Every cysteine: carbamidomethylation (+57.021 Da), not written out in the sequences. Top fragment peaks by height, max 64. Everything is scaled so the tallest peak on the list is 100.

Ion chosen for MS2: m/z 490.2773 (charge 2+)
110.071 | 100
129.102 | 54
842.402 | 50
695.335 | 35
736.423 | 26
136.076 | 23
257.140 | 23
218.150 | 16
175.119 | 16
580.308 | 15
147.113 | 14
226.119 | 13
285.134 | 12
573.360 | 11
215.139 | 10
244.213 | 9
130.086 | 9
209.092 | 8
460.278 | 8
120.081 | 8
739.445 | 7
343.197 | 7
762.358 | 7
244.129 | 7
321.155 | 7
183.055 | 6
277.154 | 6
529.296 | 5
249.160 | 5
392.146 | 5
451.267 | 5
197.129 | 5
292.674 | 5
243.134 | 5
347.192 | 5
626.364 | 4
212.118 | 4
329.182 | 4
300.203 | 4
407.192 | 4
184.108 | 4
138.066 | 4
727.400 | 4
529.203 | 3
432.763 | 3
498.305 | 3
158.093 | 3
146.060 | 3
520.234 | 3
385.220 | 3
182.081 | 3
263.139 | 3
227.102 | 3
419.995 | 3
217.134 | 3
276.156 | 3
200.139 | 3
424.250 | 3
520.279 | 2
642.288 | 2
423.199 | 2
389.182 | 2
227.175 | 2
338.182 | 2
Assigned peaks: y1-H2O = 129.102, y1-NH3 = 130.086, immonium Y = 136.076, y1 = 147.113, y2-H2O = 200.139, y2 = 218.150, b2-H2O = 226.119, b2-NH3 = 227.102, b2 = 244.129, y3-H2O = 329.182, y3 = 347.192, b3-H2O = 389.182, b3 = 407.192, y7-NH3^2 = 424.250, y7^2 = 432.763, y4 = 460.278, b4 = 520.279, y5 = 573.360, y6 = 736.423
Suggested sequence: DKYLLEAK 0.90
PTMs: none; Molecular formula: C45H74N10O14; Theoretical neutral mass: 978.5386 Da; Backbone bonds with an ion: 7 of 7; Neutral mass: 978.540 Da
Probably mixed in: HFDEIYR [z=2] - y1 = 175.119, b2 = 285.134, y2 = 338.182, y3 = 451.267, b4 = 529.203, y4 = 580.308, b5 = 642.288, y5 = 695.335, y6 = 842.402

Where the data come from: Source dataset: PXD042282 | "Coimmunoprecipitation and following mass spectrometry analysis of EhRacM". The specimen is from Entamoeba histolytica HM-1:IMSS. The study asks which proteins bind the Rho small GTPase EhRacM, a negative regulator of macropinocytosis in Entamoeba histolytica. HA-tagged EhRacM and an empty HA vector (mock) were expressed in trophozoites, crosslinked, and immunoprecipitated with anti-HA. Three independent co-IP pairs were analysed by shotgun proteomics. Recorded for this sample: strain: HM-1:IMSS; material: trophozoites; genotype: HA-EhRacM overexpression; treatment: DSP crosslinking; medium: BIS medium; extract: anti-HA co-immunoprecipitation eluate. The protease used was trypsin. The mass spectrometer was Orbitrap Fusion Lumos.